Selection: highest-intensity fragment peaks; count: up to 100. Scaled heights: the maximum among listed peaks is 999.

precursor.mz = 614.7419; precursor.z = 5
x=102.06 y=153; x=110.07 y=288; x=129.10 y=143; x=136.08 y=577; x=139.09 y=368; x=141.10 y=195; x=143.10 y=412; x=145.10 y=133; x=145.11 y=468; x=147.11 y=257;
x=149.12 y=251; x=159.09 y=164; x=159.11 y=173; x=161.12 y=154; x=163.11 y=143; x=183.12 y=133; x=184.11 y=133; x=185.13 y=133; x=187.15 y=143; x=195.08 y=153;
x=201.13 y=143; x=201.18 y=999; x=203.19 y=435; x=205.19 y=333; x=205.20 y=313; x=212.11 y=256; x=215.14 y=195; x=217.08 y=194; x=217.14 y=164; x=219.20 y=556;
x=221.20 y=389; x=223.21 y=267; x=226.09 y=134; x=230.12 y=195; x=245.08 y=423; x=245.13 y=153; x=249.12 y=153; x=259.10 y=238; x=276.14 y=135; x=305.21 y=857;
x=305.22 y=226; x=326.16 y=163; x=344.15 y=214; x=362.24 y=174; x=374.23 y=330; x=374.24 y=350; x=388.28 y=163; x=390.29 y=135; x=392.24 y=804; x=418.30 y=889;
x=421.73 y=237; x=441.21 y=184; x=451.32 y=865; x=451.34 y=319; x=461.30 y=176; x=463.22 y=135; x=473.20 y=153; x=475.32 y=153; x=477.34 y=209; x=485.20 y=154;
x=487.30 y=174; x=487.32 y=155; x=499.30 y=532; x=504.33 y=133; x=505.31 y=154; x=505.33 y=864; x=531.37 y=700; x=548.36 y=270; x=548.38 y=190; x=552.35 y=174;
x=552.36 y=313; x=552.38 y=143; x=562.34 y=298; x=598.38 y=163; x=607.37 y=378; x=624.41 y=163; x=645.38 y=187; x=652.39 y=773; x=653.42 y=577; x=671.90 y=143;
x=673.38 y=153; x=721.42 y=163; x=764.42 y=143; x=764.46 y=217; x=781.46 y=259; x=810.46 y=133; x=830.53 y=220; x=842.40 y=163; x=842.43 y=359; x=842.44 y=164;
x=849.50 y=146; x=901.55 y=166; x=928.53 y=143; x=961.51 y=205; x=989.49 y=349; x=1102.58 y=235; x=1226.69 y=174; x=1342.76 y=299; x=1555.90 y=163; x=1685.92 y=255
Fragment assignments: 451.32 = y1+; 552.36 = y2+; 653.42 = y3+; 781.46 = y4+; 928.53 = y5+; 392.24 = b1+; 505.33 = b2+; 652.39 = b3+; 607.37 = b5++; 1342.76 = b6+; 671.90 = b6++; 721.42 = b7++; 1685.92 = b9+; 764.46 = y4-NH3+; 487.32 = b2-H2O+; 477.34 = a2+; 624.41 = a3+; 344.15 = internal TQN; 305.21 = tag ion
Suggested sequence: [iTRAQ8plex]-SLFEK[iTRAQ8plex]EVDELTQNFQTTK[iTRAQ8plex] 99%
Molecular formula: C116[13C]21H221N32[15N]3O43
Calculated monoisotopic mass: 3068.6798 Da
Error: -2.2 ppm
Share of listed intensity explained: 28%
Backbone bonds with an ion: 12 of 17
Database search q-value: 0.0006

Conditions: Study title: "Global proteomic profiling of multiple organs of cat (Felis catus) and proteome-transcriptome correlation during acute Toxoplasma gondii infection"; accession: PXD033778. The sample comes from Felis catus. Recorded for this sample: time: 7 days post-infection. Protein digestion was performed with trypsin. The spectra were recorded on TripleTOF 5600.